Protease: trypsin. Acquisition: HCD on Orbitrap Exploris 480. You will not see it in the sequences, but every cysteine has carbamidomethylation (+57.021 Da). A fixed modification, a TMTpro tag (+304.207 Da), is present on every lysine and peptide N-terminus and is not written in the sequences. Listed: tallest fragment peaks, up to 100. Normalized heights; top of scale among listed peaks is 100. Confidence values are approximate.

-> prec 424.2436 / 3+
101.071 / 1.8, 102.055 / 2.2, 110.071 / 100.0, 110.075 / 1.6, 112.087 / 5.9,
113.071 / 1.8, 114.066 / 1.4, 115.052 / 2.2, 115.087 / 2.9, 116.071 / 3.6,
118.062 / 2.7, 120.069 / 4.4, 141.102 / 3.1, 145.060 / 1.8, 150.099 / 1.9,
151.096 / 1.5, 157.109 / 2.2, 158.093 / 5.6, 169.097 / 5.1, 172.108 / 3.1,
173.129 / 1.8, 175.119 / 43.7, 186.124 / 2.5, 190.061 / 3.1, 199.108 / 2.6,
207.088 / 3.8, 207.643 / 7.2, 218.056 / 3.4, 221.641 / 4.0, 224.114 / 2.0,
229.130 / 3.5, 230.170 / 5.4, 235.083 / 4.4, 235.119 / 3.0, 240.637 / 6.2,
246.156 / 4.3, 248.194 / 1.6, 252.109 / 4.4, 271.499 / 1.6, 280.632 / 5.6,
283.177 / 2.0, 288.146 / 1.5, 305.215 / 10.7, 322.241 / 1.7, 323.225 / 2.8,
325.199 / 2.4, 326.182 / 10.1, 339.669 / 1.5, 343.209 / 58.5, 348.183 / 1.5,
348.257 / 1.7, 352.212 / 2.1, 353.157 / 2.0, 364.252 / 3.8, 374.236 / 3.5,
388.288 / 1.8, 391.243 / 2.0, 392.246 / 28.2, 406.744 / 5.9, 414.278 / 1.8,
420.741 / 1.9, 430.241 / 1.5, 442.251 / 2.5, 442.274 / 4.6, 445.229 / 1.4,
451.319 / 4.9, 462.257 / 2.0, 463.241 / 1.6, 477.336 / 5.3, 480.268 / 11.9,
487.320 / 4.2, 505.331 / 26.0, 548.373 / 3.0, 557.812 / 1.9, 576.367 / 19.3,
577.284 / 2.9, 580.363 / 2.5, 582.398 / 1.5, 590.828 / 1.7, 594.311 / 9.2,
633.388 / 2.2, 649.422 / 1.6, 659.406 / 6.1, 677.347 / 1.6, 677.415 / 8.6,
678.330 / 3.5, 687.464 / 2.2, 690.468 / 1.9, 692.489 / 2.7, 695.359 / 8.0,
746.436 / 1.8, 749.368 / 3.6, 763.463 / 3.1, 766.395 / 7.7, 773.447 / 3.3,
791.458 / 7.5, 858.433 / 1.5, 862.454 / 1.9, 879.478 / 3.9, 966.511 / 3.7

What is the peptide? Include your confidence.
SLATNHPAR (almost certain, 99%)

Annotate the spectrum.
110.071 imm(H), 112.087 imm(R-NH3), 141.102 int. PA-CO, 157.109 y1-H2O, 158.093 y1-NH3, 169.097 int. PA, 172.108 y3^2, 175.119 y1, 224.114 int. NH-CO, 229.130 y2-NH3, 235.119 int. HP, 240.637 y4^2, 246.156 y2, 252.109 int. NH, 305.215 intact tag, 325.199 y3-H2O, 326.182 y3-NH3, 339.669 y6-NH3^2, 343.209 y3, 348.183 y6^2, 353.157 int. TNH, 364.252 a1, 392.246 b1, 462.257 y4-H2O, 463.241 y4-NH3, 477.336 a2, 480.268 y4, 487.320 b2-H2O, 505.331 b2, 548.373 a3, 576.367 b3, 577.284 y5-NH3, 594.311 y5, 649.422 a4, 659.406 b4-H2O, 677.347 y6-H2O, 677.415 b4, 678.330 y6-NH3, 695.359 y6, 749.368 y7-NH3, 763.463 a5, 766.395 y7, 773.447 b5-H2O, 791.458 b5, 862.454 y8-NH3, 879.478 y8